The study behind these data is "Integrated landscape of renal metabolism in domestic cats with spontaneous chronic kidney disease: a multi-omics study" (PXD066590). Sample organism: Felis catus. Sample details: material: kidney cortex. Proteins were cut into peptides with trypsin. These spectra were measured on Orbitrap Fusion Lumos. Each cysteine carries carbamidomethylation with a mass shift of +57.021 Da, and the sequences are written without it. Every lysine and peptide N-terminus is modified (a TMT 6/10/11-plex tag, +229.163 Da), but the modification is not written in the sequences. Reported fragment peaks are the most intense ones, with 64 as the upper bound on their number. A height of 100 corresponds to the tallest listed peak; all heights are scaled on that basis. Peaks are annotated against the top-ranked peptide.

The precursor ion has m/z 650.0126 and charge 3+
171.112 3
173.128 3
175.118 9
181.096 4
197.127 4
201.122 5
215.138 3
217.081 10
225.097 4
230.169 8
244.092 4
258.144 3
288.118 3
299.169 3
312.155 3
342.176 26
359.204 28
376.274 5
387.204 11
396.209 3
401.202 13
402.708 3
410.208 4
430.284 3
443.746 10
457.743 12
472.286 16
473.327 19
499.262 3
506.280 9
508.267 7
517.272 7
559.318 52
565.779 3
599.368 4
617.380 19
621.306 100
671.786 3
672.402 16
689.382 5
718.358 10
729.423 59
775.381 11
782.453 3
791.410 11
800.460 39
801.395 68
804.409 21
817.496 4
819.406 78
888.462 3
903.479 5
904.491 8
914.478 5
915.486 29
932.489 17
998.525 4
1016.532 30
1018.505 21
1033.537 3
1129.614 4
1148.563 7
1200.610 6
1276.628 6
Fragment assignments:
- 171.112: internal GL
- 173.128: internal LS-28
- 175.118: y1
- 197.127: internal TI-18
- 201.122: internal LS
- 215.138: internal TI
- 217.081: internal TD
- 230.169: whole tag
- 244.092: internal DAG
- 258.144: internal GLS
- 288.118: internal TDA
- 342.176: y3-17
- 359.204: y3
- 401.202: internal ITDA
- 472.286: y4
- 506.280: b2
- 559.318: y5
- 621.306: b3
- 672.402: y6
- 718.358: b4
- 729.423: y7
- 782.453: y8-18
- 791.410: a5
- 800.460: y8
- 801.395: b5-18
- 819.406: b5
- 904.491: a6
- 914.478: b6-18
- 915.486: y9
- 932.489: b6
- 998.525: y10-18
- 1016.532: y10
- 1033.537: b7
- 1129.614: y11
- 1148.563: b8
- 1276.628: b10
Call: EFDPTITDAGLSLPSR (almost certain, 99%)
Elemental formula: C83[13C]4H139N20[15N]O29 | Calculated mass: 1947.0152 Da | Intensity explained: 77% | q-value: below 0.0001 | Taxon: Felis catus | Stretches of unproven order: E1-F2, P14-S15